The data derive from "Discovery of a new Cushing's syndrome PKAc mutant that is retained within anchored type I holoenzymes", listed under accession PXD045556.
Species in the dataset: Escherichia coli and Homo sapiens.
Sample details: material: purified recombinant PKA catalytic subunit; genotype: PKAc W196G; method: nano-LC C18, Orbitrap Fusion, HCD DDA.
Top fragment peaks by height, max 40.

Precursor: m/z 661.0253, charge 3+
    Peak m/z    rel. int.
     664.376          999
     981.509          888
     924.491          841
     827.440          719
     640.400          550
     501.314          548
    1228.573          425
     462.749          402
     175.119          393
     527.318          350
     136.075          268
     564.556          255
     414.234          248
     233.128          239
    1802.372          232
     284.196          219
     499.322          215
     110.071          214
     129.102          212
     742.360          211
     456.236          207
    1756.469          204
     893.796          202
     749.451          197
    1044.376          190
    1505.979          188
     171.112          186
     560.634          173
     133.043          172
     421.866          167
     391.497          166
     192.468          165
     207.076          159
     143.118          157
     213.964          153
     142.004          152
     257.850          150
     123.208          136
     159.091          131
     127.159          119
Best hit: DKGLILLSC[Carbamidomethyl]GPYYNVLR
Match probability: 0.99
Modified residues: carbamidomethylation on C9
Observed mass: 1980.054 Da
Order not fixed by the main ion series: D1-L4, S8-C9, N14-L16
Interpreted peaks:
| m/z | ion |
|---|---|
| 664.376 | y5 |
| 981.509 | y8 |
| 924.491 | y7 |
| 827.440 | y6 |
| 640.400 | b6 |
| 501.314 | y4 |
| 1228.573 | y10 |
| 462.749 | y7++ |
| 175.119 | y1 |
| 527.318 | b5 |
| 136.075 | imm. Y |
| 414.234 | b4 |
| 284.196 | internal GLI |
| 499.322 | a5 |
| 171.112 | internal GL |
| 133.043 | imm. C(cam) |
| 143.118 | internal GL-CO |